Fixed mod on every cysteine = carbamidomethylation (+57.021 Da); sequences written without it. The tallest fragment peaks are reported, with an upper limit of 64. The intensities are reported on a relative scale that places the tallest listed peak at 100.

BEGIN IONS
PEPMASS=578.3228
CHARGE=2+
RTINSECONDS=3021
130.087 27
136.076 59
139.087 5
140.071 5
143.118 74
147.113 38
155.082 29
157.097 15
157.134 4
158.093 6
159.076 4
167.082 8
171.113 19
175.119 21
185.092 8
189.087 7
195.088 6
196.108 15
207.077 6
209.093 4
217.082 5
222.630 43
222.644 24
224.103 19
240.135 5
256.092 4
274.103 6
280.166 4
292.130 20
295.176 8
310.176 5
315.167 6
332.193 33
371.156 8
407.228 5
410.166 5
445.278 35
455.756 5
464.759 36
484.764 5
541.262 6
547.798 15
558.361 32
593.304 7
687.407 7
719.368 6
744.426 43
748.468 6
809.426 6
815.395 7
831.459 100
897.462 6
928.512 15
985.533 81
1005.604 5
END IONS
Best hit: AVGPSGEILNAK
Reliability: 99%
Mods: none
Monoisotopic mass: 1154.6295 Da
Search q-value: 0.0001
From protein: Phenylalanine ammonia-lyase (KK1_013308, A0A151TIW6)
Taxon: Cajanus cajan
Neutral mass: 1154.631 Da
Residues whose order the peaks leave open: A1-V2, N10-A11
Labelled peaks: y1 (147.11), y3 (332.19), y4 (445.28), y5 (558.36), y6 (687.41), y7 (744.43), y8 (831.46), y9 (928.51), y9^2 (464.76), y10 (985.53), b2 (171.11), y1-NH3 (130.09), y3-NH3 (315.17), y8-H2O^2 (407.23), y9-H2O^2 (455.76), a2 (143.12), int(GP) (155.08), int(VG) (157.10), int(PS-H2O) (167.08), int(PS) (185.09), int(SGE-H2O) (256.09), int(SGE) (274.10), int(PSGE) (371.16)

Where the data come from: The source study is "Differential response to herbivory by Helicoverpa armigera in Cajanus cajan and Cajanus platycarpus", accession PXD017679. The analysed material came from Cajanus cajan. The protease used was trypsin. The instrument used was Q Exactive HF.